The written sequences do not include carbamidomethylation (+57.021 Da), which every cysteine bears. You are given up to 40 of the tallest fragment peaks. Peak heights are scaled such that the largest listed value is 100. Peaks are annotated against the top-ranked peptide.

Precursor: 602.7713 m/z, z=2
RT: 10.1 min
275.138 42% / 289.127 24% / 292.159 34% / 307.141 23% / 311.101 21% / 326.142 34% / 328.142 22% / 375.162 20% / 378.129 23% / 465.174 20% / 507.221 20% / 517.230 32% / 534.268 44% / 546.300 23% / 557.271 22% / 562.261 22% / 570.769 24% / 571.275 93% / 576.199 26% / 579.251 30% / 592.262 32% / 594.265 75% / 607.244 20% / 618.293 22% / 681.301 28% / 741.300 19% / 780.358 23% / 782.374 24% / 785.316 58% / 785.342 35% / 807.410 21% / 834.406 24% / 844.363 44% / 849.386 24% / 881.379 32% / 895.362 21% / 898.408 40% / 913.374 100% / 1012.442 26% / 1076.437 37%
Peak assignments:
* 307.141 = y2
* 534.268 = y4
* 681.301 = y5
* 844.363 = y6
* 913.374 = y7
* 1076.437 = y8
* 292.159 = b2
* 785.316 = b6
* 898.408 = b7
* 517.230 = y4-NH3
* 849.386 = y7-CH4SO
* 895.362 = y7-H2O
* 1012.442 = y8-CH4SO
* 275.138 = b2-NH3
* 507.221 = b4-NH3
* 834.406 = b7-CH4SO
* 881.379 = b7-NH3
* 594.265 = precursor-NH3^2
* 311.101 = int. YM(ox)
Proposed sequence: KYS(-h2o)YM(ox)NICK
ID confidence: 90%
Calculated monoisotopic mass: 1203.5417 Da | Matched intensity: 56% | Bonds covered: 7 of 8 | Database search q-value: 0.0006

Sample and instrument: The sample: organism: Macaca fascicularis; material: sperm. The protease used was trypsin. The mass spectrometer used for acquisition was timsTOF Pro.